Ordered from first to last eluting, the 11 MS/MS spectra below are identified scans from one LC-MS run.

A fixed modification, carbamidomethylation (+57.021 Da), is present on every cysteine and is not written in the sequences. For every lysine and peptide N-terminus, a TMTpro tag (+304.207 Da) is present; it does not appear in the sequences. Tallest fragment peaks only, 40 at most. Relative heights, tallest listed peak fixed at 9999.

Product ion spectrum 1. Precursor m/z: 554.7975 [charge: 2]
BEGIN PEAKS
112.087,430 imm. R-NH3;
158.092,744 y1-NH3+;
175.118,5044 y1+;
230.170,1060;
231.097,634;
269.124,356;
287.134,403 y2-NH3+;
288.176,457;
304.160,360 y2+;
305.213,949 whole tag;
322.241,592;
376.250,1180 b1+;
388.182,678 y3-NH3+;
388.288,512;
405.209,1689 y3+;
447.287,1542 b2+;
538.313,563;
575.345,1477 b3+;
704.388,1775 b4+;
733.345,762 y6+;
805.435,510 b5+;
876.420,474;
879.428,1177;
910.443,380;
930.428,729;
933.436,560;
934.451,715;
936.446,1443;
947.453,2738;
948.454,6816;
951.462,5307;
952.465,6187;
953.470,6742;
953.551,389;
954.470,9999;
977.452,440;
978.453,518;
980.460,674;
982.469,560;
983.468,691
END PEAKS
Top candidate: AAQETER, firm, 99%
Molecular formula: C39[13C]7H78N12[15N]2O17
Cleavages seen: 6 of 6
Protein's organism: Homo sapiens

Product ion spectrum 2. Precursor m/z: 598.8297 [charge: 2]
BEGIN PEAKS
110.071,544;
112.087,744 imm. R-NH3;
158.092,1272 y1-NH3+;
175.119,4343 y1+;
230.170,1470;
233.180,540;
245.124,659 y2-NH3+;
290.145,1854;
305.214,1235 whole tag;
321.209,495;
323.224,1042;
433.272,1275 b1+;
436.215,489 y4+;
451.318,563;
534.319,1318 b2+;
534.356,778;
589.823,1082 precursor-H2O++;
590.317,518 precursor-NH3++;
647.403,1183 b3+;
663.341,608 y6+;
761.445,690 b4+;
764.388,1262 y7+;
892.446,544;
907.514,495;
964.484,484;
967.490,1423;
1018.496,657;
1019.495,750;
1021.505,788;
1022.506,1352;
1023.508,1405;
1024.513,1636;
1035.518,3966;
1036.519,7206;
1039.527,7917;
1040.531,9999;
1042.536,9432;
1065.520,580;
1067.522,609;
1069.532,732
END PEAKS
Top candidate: QTLNSSSR, firm, 99%
Molecular formula: C42[13C]7H86N14[15N]2O18
Cleavages seen: 5 of 7

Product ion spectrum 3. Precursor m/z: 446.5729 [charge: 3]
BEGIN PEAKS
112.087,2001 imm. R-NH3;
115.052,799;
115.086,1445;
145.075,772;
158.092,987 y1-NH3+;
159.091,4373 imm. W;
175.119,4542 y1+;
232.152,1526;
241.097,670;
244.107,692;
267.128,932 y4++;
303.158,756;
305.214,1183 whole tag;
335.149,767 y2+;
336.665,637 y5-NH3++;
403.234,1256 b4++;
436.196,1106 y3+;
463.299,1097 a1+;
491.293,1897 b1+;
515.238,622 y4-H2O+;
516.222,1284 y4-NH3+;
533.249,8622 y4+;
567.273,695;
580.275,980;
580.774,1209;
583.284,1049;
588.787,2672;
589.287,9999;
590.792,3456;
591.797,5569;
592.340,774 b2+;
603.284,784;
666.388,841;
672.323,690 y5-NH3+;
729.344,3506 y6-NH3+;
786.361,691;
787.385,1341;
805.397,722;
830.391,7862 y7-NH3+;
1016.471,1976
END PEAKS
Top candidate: WTGRPTCR, firm, 99%
Molecular formula: C51[13C]7H93N17[15N]2O15S
Cleavages seen: 6 of 7
Protein's organism: Homo sapiens

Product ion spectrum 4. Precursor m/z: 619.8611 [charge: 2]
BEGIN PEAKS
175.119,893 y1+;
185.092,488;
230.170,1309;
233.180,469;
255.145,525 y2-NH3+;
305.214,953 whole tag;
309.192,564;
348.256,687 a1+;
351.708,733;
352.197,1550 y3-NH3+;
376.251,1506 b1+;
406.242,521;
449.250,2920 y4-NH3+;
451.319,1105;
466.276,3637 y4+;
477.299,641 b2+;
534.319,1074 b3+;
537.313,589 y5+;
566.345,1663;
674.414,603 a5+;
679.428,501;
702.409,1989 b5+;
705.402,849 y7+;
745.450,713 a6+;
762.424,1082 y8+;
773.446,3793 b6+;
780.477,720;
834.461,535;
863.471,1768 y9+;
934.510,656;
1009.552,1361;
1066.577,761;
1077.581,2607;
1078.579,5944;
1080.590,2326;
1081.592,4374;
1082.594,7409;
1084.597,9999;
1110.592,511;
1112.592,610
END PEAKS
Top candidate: ATGPAAPPPR, firm, 99%
Molecular formula: C49[13C]7H92N14[15N]2O15
Cleavages seen: 6 of 9
Protein's organism: Homo sapiens

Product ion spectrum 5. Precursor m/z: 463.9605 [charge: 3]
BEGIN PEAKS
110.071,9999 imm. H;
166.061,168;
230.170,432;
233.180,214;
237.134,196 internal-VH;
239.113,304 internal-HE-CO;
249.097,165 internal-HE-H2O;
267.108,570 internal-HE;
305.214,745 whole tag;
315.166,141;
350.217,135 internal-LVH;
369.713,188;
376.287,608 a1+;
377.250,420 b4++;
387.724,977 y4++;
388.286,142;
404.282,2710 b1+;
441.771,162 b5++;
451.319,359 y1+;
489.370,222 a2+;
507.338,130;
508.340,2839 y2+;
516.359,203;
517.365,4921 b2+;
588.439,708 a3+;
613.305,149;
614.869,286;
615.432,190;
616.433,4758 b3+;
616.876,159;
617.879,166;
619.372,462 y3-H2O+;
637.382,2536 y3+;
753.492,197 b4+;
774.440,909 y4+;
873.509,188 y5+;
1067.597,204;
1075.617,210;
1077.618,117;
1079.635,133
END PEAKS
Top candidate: VLVHEGK, firm, 99%
Molecular formula: C51[13C]14H110N12[15N]4O16
Cleavages seen: 6 of 6
Protein's organism: Homo sapiens

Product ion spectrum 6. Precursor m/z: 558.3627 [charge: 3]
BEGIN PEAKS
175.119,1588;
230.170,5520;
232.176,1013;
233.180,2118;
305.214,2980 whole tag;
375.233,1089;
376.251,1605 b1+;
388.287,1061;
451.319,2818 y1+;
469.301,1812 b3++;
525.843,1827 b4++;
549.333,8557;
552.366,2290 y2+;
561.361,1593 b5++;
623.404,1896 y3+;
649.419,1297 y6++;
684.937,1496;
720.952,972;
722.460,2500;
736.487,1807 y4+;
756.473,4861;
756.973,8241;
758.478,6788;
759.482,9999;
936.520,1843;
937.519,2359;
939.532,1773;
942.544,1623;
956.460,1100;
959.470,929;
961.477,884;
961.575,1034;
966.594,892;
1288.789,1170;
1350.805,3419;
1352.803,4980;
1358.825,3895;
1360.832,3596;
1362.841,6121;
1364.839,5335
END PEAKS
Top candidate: AKELATK, good, 90%
Molecular formula: C57[13C]21H136N12[15N]6O20
Cleavages seen: 5 of 6
Protein's organism: Homo sapiens

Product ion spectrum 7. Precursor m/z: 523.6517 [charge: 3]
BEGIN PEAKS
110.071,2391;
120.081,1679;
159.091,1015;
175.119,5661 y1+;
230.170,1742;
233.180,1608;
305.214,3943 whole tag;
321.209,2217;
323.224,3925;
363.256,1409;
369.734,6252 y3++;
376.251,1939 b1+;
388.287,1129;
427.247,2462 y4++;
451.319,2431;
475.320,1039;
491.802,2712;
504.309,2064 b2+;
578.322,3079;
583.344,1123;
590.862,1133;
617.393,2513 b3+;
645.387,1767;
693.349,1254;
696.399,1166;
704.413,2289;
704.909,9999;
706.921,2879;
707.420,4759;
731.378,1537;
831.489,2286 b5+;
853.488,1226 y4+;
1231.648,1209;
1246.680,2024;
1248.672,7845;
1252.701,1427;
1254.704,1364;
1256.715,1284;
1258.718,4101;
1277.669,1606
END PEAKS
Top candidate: AQLVDMKR, firm, 99%
Molecular formula: C56[13C]14H123N15[15N]4O18S
Cleavages seen: 6 of 7
Protein's organism: Homo sapiens

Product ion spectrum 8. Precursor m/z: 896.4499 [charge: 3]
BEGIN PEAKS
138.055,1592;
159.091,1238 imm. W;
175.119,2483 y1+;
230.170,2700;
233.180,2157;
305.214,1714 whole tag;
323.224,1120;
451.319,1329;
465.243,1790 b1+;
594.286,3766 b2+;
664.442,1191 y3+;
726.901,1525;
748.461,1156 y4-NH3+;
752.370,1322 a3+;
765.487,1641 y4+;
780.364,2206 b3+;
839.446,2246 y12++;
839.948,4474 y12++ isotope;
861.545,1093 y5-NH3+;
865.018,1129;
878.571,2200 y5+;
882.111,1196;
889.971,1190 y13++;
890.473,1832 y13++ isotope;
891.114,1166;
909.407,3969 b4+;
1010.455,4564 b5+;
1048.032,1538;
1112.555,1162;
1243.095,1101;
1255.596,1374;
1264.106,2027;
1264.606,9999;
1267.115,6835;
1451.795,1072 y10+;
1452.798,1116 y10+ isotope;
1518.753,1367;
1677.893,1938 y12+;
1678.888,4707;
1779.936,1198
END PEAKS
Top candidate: CEWETPEGCEQVLTGKR, firm, 99%
Molecular formula: C102[13C]14H185N27[15N]4O37S2
Cleavages seen: 10 of 16
Protein's organism: Homo sapiens

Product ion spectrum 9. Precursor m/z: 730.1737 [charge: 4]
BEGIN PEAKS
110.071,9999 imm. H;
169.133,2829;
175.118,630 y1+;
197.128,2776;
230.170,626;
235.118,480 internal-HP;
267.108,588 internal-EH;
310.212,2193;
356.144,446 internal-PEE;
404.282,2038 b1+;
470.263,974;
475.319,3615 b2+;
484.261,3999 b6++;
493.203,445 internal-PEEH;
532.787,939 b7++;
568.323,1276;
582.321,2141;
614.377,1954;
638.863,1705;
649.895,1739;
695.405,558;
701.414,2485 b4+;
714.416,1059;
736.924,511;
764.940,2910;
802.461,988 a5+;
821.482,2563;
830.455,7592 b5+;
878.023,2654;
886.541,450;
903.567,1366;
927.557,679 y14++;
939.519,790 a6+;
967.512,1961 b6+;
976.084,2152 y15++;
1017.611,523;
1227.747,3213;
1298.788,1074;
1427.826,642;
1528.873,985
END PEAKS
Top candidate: VAPEEHPILLTEAPLNPKANR, good, 90%
Molecular formula: C119[13C]14H219N31[15N]4O37
Cleavages seen: 7 of 20

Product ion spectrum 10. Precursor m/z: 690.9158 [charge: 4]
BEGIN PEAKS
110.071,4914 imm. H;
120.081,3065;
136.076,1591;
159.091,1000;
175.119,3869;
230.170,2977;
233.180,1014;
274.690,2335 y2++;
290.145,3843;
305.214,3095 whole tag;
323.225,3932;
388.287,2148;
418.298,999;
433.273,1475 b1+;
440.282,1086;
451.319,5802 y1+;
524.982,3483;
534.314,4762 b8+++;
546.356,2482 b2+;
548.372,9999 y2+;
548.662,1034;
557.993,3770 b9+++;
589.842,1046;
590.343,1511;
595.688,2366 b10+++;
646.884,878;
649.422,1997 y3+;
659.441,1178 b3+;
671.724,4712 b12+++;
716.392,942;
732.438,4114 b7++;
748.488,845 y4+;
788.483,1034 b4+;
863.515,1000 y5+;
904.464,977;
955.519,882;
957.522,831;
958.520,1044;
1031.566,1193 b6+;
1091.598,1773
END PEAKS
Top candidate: QIIEQDKHALLDVTPK, firm, 99%
Molecular formula: C106[13C]21H213N25[15N]6O35
Cleavages seen: 14 of 15
Protein's organism: Homo sapiens

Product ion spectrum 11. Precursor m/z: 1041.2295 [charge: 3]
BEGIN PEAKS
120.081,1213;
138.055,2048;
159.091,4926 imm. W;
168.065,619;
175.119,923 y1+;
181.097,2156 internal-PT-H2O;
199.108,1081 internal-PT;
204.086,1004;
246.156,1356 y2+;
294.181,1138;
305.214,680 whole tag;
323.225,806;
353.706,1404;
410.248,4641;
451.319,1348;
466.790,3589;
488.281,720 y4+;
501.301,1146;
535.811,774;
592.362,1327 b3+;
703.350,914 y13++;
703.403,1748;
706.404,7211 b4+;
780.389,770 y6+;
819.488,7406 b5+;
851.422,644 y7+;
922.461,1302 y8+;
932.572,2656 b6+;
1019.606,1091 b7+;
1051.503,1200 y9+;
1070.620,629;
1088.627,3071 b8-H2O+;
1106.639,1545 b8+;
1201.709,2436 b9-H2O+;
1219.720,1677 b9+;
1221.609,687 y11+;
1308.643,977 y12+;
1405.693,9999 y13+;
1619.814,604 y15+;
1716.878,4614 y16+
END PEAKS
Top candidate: TSVNLISSLWPTLPSGIEAAYEIEAR, firm, 99%
Molecular formula: C135[13C]7H226N32[15N]2O44
Cleavages seen: 19 of 25
Protein's organism: Homo sapiens

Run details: Taxonomy: Homo sapiens. The protease used was trypsin. Mass spectrometer Orbitrap Exploris 480, fragmentation HCD.